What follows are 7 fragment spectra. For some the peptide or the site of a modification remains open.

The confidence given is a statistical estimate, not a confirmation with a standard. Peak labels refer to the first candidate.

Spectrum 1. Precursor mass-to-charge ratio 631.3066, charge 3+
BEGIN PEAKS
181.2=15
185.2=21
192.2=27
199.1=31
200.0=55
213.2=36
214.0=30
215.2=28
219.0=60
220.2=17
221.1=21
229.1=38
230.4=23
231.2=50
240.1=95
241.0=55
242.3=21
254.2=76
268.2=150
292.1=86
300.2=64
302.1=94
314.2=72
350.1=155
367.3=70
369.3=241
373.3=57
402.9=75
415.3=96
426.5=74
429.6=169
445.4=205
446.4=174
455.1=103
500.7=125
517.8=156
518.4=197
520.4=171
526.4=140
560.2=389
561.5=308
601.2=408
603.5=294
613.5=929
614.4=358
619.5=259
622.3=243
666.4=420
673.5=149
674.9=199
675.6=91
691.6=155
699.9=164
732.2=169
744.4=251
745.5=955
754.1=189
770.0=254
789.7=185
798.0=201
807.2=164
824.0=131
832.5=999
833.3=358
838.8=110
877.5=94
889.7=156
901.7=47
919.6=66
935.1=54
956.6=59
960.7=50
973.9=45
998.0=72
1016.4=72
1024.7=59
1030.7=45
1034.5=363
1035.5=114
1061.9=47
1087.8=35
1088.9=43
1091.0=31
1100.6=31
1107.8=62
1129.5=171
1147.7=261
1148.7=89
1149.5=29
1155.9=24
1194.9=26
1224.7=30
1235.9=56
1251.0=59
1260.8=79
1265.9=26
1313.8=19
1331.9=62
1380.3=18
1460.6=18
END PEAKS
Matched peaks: a2 at 231.2, y3 at 446.4, b9²⁺ at 517.8, b5-H2O at 526.4, y4 at 561.5, y10²⁺ at 601.2, b12²⁺ at 666.4, b6-H2O at 673.5, y11²⁺ at 674.9, y6 at 745.5, b8 at 919.6, y8-NH3 at 956.6, b9 at 1034.5, b9 M+1 at 1035.5, b10 at 1147.7, b10 M+1 at 1148.7, b11 at 1260.8, b12-H2O at 1313.8
ID: EEVDAFLDDIIADYQK(+8.01)
Reliability: confident
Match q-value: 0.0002 | Taxon: Staphylococcus aureus

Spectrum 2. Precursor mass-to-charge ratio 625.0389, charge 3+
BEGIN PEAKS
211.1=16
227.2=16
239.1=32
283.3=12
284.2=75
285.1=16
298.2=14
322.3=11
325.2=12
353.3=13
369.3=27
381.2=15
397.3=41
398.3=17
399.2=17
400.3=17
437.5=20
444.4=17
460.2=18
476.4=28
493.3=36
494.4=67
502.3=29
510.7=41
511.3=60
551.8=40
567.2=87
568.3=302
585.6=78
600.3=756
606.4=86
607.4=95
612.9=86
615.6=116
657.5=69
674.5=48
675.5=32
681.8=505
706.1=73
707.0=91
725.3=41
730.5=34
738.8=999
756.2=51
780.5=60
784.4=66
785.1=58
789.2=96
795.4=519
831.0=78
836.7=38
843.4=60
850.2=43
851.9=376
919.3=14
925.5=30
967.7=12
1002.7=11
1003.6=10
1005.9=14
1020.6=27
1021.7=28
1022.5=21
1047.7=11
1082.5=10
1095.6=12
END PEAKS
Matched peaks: b3 at 284.2, a4 at 369.3, b4 at 397.3, b5 at 511.3, y10²⁺ at 551.8, y15³⁺ at 568.3, y11²⁺ at 600.3, y5-NH3 at 615.6, b6 at 674.5, y12²⁺ at 681.8, y13²⁺ at 738.8, y14²⁺ at 795.4, y15²⁺ at 851.9
ID: AVLLNYPTNPTGVVLK(+8.01)R(+10.01)
Reliability: fairly confident
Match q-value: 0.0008 | Taxon: Staphylococcus aureus

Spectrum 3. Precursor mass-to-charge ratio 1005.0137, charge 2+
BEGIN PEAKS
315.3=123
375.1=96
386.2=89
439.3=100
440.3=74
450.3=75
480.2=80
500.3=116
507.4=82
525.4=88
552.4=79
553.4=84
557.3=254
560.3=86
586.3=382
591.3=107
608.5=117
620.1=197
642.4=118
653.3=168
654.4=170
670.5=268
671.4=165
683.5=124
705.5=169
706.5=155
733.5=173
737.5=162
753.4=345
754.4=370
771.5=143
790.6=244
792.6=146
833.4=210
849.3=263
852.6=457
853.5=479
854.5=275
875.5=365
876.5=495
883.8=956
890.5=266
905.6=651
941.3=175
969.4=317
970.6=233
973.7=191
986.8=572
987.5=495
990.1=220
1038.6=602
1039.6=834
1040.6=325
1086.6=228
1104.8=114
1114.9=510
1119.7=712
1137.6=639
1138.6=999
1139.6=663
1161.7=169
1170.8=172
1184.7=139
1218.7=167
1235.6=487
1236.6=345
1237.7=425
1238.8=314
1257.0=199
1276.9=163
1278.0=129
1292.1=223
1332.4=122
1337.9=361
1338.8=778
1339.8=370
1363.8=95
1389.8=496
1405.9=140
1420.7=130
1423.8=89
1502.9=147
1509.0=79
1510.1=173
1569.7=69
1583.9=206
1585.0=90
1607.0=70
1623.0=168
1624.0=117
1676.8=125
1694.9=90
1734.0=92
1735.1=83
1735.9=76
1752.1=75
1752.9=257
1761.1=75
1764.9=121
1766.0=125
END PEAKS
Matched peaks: b4 at 507.4, y10²⁺ at 560.3, y5 at 586.3, y6 at 733.5, y7 at 790.6, b8 at 890.5, y8 at 905.6, b9-H2O at 973.7, b10-H2O at 1086.6, b10 at 1104.8, y10 at 1119.7, y11 at 1218.7, b12 at 1276.9, b12 M+1 at 1278.0, y13 at 1389.8, b13-H2O at 1405.9, b13 at 1423.8, y14 or b14-H2O at 1502.9, a15 at 1607.0, b16 at 1734.0, b16 M+1 at 1735.1
ID: TLEYIGNVTIN(+0.98)GFPNVEK
Reliability: confident
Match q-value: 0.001 | Taxon: Staphylococcus aureus

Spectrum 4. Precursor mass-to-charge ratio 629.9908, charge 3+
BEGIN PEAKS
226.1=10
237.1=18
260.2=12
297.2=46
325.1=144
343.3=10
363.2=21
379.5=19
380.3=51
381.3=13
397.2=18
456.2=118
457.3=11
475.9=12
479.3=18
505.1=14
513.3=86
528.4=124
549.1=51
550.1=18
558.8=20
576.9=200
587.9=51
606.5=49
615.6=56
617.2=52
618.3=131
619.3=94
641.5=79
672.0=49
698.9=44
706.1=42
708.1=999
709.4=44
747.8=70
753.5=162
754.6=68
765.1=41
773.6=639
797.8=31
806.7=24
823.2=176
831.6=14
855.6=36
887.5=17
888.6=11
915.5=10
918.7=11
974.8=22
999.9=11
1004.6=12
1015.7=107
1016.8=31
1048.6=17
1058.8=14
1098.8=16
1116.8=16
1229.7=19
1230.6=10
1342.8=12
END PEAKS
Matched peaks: b3-H2O at 325.1, b4-H2O at 456.2, b4-H2O M+1 at 457.3, y4 at 528.4, y13³⁺ at 549.1, y9²⁺ at 576.9, b10-H2O²⁺ at 615.6, y10-NH3²⁺ at 618.3, y5 at 641.5, b11-H2O²⁺ at 672.0, y11-H2O²⁺ at 698.9, y11²⁺ at 708.1, y12²⁺ at 773.6, y13²⁺ at 823.2, y7 at 855.6, y8 at 1015.7, y8 M+1 at 1016.8
ID: ENVMYVHC(+57.02)TLLPYIK(+8.01)
Reliability: confident
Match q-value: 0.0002 | Taxon: Staphylococcus aureus

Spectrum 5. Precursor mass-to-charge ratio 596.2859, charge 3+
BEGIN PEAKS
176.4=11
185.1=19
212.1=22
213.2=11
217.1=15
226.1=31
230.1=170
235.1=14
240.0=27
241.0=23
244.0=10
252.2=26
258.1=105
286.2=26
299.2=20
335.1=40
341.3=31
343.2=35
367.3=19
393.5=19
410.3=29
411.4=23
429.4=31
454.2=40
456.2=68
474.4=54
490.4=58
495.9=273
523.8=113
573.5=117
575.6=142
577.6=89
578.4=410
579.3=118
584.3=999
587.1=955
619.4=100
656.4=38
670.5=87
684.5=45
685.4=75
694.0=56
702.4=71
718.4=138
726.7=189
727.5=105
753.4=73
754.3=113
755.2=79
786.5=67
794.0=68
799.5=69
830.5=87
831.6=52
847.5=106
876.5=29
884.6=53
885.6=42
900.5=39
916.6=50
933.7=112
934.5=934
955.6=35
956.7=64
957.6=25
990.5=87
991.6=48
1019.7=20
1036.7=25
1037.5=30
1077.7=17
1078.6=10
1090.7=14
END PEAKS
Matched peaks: y1 at 185.1, y2 at 286.2, y6²⁺ at 343.2, b4 at 454.2, y4 at 456.2, y6 at 685.4, y7 at 786.5, b7 at 799.5, b8 at 900.5
ID: K(+8.01)GEMVDMTTTDNGLTR(+10.01)
Reliability: tentative

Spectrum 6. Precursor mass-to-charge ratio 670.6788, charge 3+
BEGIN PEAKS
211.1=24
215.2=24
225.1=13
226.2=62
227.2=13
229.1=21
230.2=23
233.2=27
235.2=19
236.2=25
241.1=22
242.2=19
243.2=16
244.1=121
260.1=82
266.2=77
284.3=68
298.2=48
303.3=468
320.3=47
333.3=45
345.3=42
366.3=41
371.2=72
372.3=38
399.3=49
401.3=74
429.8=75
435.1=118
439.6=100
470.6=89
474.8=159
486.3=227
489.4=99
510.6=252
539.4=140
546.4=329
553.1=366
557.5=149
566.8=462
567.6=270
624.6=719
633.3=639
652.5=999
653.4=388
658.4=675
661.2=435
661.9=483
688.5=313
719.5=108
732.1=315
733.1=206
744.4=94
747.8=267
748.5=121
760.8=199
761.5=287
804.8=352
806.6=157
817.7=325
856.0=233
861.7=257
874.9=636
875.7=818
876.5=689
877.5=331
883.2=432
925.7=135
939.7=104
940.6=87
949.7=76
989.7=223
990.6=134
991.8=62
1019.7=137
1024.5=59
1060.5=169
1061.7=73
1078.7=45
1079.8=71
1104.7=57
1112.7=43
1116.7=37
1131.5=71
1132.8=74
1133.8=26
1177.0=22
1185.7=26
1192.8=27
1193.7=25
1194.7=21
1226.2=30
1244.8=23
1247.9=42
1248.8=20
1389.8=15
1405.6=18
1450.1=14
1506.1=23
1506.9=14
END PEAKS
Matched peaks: y2-H2O at 226.2, y2 at 244.1, b2 at 260.1, y3 at 345.3, b8²⁺ at 439.6, b9²⁺ at 474.8, y5 at 489.4, b10²⁺ at 510.6, y6 at 546.4, y12-H2O²⁺ at 557.5, b11²⁺ or y12²⁺ at 566.8, b12²⁺ at 624.6, y7 at 633.3, b13²⁺ at 688.5, b14²⁺ at 732.1, y8-NH3 at 744.4, b15²⁺ at 760.8, y8 at 761.5, y17²⁺ at 817.7, y18²⁺ at 874.9, y9 at 876.5, b18²⁺ at 883.2, y10 at 989.7, y10 M+1 at 990.6, b10 at 1019.7, y11 at 1060.5, y11 M+1 at 1061.7, y12 at 1131.5, b11 at 1132.8, b11 M+1 at 1133.8, y13 at 1244.8, b12 at 1247.9, b12 M+1 at 1248.8
ID: MKN(+0.98)GKGFIAALDQSGGSTPK picked at isotope +2
Reliability: fairly confident
Taxon: Staphylococcus aureus

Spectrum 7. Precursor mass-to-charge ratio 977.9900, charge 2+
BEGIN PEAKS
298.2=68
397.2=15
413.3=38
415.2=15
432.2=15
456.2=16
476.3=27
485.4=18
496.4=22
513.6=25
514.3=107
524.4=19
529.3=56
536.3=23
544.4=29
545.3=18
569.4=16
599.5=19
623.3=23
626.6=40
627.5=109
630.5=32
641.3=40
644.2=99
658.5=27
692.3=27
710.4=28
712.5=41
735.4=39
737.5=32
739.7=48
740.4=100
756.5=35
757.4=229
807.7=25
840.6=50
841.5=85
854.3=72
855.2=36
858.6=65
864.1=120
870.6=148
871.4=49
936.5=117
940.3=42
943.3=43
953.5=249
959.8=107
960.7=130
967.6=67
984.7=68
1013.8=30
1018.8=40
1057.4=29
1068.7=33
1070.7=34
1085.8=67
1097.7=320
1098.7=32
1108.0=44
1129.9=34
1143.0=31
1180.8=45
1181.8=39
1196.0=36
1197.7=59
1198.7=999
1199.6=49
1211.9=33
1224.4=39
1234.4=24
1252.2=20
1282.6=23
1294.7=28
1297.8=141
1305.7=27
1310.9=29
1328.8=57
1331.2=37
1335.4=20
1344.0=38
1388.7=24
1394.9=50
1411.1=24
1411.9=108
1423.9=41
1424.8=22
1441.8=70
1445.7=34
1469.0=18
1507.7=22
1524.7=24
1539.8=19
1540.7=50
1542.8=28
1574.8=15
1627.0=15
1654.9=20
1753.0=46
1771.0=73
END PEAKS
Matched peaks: y2 at 298.2, y3 at 413.3, y4-H2O at 496.4, y4 at 514.3, b4 at 544.4, y5 at 627.5, a5 at 630.5, b5-NH3 at 641.3, b5 at 658.5, b6-NH3 at 740.4, y6 at 756.5, b6 at 757.4, b7-H2O at 840.6, b7-NH3 at 841.5, b7 at 858.6, y14²⁺ at 864.1, y7 at 870.6, b8-H2O at 953.5, y8-NH3 at 967.6, y8 at 984.7, b9-NH3 at 1068.7, b9 at 1085.8, y9 at 1097.7, y9 M+1 at 1098.7, y10-H2O at 1180.8, y10-H2O M+1 at 1181.8, y10 at 1198.7, y11 at 1297.8, b11 at 1328.8, y12-NH3 at 1394.9, y12 at 1411.9, b12-H2O at 1423.9, b12 at 1441.8, b13 at 1542.8, b15-H2O at 1753.0, b15 at 1771.0
ID: IDWENVTINNEITDIR(+10.01)
Reliability: confident
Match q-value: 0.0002 | Taxon: Staphylococcus aureus

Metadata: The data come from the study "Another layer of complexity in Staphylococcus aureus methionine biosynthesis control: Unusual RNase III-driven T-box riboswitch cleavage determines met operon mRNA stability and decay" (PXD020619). Source species: Staphylococcus aureus subsp. aureus str. Newman. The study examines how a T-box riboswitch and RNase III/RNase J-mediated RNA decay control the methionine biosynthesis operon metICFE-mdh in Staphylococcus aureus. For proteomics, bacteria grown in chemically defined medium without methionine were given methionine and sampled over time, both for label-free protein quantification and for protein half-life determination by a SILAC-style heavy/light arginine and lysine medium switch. The digest was prepared with trypsin. Low-resolution MS/MS; allow 0.5 m/z on fragment masses.